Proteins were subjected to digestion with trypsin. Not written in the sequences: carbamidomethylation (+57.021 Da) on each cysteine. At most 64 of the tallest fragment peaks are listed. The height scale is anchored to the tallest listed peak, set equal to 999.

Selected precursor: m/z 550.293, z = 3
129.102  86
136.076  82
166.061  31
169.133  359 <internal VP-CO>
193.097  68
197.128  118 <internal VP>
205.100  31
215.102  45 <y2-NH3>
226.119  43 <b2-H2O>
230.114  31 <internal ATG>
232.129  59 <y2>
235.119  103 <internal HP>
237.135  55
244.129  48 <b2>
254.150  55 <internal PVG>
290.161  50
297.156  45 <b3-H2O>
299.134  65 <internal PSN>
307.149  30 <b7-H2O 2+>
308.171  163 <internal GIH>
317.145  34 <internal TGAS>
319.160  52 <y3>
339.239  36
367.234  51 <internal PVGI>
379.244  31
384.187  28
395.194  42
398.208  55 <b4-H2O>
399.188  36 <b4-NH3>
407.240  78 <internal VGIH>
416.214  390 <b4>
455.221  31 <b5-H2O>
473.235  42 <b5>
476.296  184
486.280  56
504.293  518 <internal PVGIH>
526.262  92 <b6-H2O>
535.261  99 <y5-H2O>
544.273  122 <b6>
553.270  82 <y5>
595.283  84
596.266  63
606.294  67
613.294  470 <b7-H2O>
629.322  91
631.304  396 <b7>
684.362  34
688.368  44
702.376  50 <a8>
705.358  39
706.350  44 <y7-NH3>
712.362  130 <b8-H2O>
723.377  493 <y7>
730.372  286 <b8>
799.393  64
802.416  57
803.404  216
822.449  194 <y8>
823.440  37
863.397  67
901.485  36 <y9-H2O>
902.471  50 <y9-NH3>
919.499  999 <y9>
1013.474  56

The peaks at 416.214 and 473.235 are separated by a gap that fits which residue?
Gap of 57.021 observed, consistent with residue mass 57.021 for glycine (G).

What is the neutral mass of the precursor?
(m/z − 1.00728) × 3 = 1647.857 Da.

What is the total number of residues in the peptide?
Its length is 17 residues.

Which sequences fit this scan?
DKATGASVPVGIHPSNV [99%]

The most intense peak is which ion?
You are looking at y9 at m/z 919.499, which corresponds to the last 9 residues (PVGIHPSNV), charge 1+.